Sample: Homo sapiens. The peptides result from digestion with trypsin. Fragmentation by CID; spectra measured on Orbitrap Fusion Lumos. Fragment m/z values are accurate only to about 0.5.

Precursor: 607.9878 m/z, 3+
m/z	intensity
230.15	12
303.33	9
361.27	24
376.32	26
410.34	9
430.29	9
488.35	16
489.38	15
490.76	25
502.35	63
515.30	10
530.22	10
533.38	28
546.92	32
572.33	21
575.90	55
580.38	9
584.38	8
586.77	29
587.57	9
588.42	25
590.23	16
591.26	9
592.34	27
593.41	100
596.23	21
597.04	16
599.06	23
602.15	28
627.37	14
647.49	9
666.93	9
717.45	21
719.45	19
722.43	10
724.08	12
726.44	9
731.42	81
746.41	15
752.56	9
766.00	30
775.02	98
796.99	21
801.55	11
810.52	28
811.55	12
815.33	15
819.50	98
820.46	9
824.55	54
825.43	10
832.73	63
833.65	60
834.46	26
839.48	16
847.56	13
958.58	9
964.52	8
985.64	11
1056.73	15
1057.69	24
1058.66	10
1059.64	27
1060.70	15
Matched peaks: y3 +SVR = 361.27; y6 +TME = 722.43; y7 +P = 819.50; y7++ = 410.34; y8++ +R = 488.35; y12++ = 746.41; b3 +[TMT6plex]-TTT = 533.38; b4 +W = 719.45; b5 +Q = 847.56; b6++ +R = 502.35; b9++ +PTM = 666.93; b10++ +E = 731.42; b11++ +S = 775.02; b12++ +V = 824.55; b3-H2O = 515.30; b11-H2O++ = 766.00; a1 = 303.33; y7 13C = 820.46
Call: [TMT6plex]-TTTWQRPTMESVR
Chance of being right: 99%
PTMs: a TMT 6/10/11-plex tag on the N-terminus
Elemental formula: C75[13C]4H129N22[15N]O24S
Theoretical neutral mass: 1820.9406 Da
Explained intensity: 38%
Backbone bonds with an ion: 10 of 12
Protein match: NEDD4-like E3 ubiquitin-protein ligase WWP1 (WWP1, Q9H0M0)
Location: 406-418
Species: Homo sapiens
Measured neutral mass: 1820.942 Da